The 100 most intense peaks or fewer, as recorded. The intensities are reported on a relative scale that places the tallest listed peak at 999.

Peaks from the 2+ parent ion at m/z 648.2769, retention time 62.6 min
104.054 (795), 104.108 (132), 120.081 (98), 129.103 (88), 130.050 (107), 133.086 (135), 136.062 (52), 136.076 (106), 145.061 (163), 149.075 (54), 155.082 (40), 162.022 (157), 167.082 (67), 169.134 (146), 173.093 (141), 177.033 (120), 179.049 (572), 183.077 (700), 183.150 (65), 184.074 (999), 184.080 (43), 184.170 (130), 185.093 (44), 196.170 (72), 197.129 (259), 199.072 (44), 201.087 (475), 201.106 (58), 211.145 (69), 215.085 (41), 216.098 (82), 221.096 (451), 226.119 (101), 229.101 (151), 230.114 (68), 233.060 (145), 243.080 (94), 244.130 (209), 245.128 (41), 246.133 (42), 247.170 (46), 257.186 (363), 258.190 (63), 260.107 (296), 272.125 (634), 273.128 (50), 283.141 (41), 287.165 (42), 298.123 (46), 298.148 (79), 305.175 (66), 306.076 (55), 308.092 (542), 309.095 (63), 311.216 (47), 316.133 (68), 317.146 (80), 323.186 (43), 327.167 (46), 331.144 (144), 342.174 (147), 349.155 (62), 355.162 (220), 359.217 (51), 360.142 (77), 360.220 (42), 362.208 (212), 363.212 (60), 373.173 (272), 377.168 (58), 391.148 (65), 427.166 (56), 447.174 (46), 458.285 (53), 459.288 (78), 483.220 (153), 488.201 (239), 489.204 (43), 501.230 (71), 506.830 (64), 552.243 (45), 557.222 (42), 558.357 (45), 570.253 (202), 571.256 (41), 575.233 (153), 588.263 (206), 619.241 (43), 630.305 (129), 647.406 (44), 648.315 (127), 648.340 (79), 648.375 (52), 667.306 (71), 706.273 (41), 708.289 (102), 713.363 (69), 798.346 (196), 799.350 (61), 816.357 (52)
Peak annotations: 104.05 [imm. M], 130.05 [b1], 173.09 [a2], 183.08 [b2-18], 184.08 [b2-18 M+1], 201.09 [b2], 221.10 [y2], 244.13 [a3], 272.13 [b3], 273.13 [b3 M+1], 298.12 [internal-SPM-18], 316.13 [internal-SPM], 317.15 [internal-TQS], 331.14 [y3-18], 349.16 [y3], 355.16 [b4-18], 360.14 [internal-PMM], 373.17 [b4], 391.15 [internal-MMQ], 447.17 [internal-SPMM], 483.22 [b5-18], 488.20 [internal-PMMQ], 489.20 [internal-PMMQ M+1], 501.23 [b5], 570.25 [b6-18], 571.26 [b6-18 M+1], 588.26 [b6], 619.24 [internal-PMMQM], 667.31 [b7-18], 708.29 [y6], 798.35 [b8-18], 799.35 [b8-18 M+1], 816.36 [b8]
Candidate: (+42.01)-SAATQSPMMQMA
Reliability: near certain, 99%
Modifications: acetylation on the N-terminus; Chemical formula: C51H86N14O19S3; Precursor mass error: +2.8 ppm; Share of listed intensity explained: 44%; Backbone bonds with an ion: 9 of 11; Source protein: BAG family molecular chaperone regulator 3 (Bag3, Q9JLV1); Organism: Mus musculus

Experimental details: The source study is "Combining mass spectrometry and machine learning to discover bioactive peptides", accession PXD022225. The specimen is from Mus musculus. No protease was added before measurement. Fragment ions were generated by HCD.